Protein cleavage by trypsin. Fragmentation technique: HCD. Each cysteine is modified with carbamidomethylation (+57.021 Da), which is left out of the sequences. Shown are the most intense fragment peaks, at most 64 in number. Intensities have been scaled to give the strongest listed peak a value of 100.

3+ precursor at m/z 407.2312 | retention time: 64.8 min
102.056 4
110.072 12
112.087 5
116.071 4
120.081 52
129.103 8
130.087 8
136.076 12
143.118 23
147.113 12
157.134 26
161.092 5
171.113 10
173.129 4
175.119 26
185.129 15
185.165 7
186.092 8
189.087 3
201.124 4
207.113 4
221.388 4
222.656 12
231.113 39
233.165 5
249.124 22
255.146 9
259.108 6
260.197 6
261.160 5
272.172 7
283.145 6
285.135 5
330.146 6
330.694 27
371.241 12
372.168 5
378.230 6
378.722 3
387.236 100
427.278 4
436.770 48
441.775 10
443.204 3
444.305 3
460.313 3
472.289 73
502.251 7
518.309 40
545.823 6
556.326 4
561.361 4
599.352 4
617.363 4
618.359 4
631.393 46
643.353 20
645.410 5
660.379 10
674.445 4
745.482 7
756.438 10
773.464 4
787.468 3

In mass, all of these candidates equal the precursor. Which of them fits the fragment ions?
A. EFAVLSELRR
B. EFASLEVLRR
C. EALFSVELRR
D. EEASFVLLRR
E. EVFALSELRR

Answer A: EFAVLSELRR.

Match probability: 99%
What each peak is: y6²⁺ (387.24), y8²⁺ (472.29), imm F (120.08), y7²⁺ (436.77), y5²⁺ (330.69), y1 (175.12), internal AV-CO (143.12), a2 (249.12), y5-NH3 (643.35), y3²⁺ (222.66), internal AV (171.11), y5 (660.38), y6-NH3 (756.44), y9²⁺ (545.82), b3-H2O (330.15), b2-H2O (259.11), y6-H2O²⁺ (378.23), imm R-NH3 (112.09), y6 (773.46), internal LS (201.12), a1 (102.06), y4-NH3 (556.33), y3-NH3 (427.28), internal LS-CO (173.13), y6-NH3²⁺ (378.72), y3 (444.31)